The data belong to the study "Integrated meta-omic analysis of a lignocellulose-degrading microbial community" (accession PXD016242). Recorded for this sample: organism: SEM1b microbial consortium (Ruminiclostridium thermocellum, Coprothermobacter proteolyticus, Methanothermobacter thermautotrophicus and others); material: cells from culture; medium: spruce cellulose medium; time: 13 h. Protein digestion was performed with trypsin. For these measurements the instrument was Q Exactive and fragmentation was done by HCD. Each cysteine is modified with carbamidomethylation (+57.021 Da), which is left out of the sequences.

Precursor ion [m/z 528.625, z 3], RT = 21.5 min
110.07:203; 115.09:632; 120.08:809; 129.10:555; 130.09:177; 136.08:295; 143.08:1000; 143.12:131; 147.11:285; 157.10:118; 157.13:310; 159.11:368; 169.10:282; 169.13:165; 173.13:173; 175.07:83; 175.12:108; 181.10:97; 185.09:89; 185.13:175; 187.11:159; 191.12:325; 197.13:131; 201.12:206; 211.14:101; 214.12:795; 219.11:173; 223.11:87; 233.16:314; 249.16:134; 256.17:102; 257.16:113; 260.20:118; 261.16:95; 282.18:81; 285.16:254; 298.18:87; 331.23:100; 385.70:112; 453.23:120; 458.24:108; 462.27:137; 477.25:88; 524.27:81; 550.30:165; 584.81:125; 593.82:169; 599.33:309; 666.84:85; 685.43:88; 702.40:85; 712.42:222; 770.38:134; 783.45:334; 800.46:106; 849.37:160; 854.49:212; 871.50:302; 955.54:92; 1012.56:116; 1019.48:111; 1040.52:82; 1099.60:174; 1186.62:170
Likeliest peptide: AAAALSSGTAAIHMALK [near certain]
Intensity explained: 57%
Cleavages seen: 15 of 16
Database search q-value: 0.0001
Source protein: Glutamine--scyllo-inositol transaminase (Cthe_2345, A3DHW8)
Protein's organism: Acetivibrio thermocellus
Residues whose order the peaks leave open: none
Marked peaks: b(2)+ 143.08, b(3)+ 214.12, a(2)+ 115.09, y(1)-H2O+ 129.10, y(7)+ 783.45, int(AL-CO) 157.13, y(5)+ 599.33, y(1)+ 147.11, b(4)+ 285.16, y(6)+ 712.42, y(8)+ 854.49, int(LS) 201.12, imm(H) 110.07, y(1)-NH3+ 130.09, int(AL) 185.13, y(11)+ 1099.60, int(LS-CO) 173.13, y(12)+ 1186.62, y(12)++ 593.82, y(11)++ 550.30, y(4)+ 462.27, y(12)-H2O++ 584.81, int(AIHM) 453.23, y(2)+ 260.20, y(10)+ 1012.56, a(4)+ 257.16, int(AAL) 256.17, y(3)+ 331.23, y(9)+ 955.54, int(SS) 175.07